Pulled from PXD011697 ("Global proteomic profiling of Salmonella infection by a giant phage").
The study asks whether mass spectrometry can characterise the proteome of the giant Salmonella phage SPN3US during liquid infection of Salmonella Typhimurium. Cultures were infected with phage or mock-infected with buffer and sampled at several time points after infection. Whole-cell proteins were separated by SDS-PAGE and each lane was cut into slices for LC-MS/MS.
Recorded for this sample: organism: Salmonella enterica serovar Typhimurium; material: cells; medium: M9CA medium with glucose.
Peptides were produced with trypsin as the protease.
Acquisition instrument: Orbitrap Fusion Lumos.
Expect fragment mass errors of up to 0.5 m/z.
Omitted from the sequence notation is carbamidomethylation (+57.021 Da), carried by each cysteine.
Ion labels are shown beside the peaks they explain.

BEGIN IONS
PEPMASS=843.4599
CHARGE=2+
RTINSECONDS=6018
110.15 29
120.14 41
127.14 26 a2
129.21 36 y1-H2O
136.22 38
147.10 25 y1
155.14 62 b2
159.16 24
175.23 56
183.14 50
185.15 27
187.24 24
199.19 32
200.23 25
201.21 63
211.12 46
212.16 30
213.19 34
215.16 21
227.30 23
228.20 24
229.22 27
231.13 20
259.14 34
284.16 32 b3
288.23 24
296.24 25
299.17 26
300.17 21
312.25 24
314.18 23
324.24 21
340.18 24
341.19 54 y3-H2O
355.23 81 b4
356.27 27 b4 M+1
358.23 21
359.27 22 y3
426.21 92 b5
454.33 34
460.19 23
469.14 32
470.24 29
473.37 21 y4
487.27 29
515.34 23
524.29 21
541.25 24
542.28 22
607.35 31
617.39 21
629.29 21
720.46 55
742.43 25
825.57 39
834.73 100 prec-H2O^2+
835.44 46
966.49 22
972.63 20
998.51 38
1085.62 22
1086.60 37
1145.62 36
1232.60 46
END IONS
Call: (+26.02)-GAEAALTALEM(+15.99)INVLK
Match probability: 0.90
Modified residues: an acetaldehyde adduct on the N-terminus and oxidation on M11 | Mass error: -1.0 ppm | Backbone bonds with an ion: 7 of 15 | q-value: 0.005 | Observed mass: 1684.905 Da